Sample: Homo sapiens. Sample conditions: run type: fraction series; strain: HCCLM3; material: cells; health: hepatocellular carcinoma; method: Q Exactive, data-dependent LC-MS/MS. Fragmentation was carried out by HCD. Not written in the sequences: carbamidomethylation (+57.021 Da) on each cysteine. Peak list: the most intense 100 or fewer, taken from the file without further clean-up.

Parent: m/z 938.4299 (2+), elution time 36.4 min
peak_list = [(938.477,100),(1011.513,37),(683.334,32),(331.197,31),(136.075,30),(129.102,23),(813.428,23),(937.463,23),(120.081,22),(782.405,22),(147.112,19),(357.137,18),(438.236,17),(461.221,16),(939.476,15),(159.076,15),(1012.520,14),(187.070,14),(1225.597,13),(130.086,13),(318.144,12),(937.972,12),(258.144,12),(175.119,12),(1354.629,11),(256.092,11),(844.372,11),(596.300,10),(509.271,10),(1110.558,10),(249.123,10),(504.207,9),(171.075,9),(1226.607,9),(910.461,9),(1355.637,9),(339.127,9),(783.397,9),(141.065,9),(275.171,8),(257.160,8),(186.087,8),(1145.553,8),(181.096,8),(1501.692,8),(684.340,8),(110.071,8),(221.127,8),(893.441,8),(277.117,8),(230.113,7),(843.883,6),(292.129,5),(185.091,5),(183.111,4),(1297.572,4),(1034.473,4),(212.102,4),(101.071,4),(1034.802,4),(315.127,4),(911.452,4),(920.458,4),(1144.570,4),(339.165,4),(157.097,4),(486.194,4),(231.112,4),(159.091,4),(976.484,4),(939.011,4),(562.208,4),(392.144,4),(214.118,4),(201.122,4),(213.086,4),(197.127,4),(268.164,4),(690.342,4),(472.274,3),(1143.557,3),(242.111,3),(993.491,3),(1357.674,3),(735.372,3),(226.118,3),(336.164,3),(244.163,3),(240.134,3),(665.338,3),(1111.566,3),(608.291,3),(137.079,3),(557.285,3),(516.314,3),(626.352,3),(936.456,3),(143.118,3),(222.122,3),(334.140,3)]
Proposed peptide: N(deam)ASTFEDVTQVSSAYQK
Posterior probability: 99%
Calculated mass: 1874.8534 Da
Share of listed intensity explained: 52%
Cleavages seen: 14 of 16
Precursor neutral mass: 1874.845 Da
Order taken from the database: N1-A2, S3-T4
Ions assigned:
m/z 101.071: imm Q
m/z 120.081: imm F
m/z 129.102: y1-H2O
m/z 130.086: y1-NH3
m/z 136.075: imm Y
m/z 137.079: imm Y 13C
m/z 147.112: y1
m/z 159.076: a2
m/z 183.111: internal VT-H2O
m/z 187.070: b2
m/z 201.122: internal VT
m/z 212.102: internal TQ-H2O
m/z 221.127: internal TF-CO
m/z 230.113: internal TQ
m/z 231.112: internal TF-H2O
m/z 249.123: internal TF
m/z 256.092: b3-H2O
m/z 257.160: y2-H2O
m/z 258.144: y2-NH3
m/z 275.171: y2
m/z 277.117: internal FE
m/z 292.129: internal YQ
m/z 357.137: b4-H2O
m/z 392.144: internal FED
m/z 438.236: y3
m/z 504.207: b5-H2O
m/z 509.271: y4
m/z 596.300: y5
m/z 665.338: y6-H2O
m/z 683.334: y6
m/z 684.340: y6 13C
m/z 782.405: y7
m/z 893.441: y8-NH3
m/z 910.461: y8
m/z 993.491: y9-H2O
m/z 1011.513: y9
m/z 1012.520: y9 13C
m/z 1110.558: y10
m/z 1111.566: y10 13C
m/z 1225.597: y11
m/z 1226.607: y11 13C
m/z 1354.629: y12
m/z 1355.637: y12 13C
m/z 1501.692: y13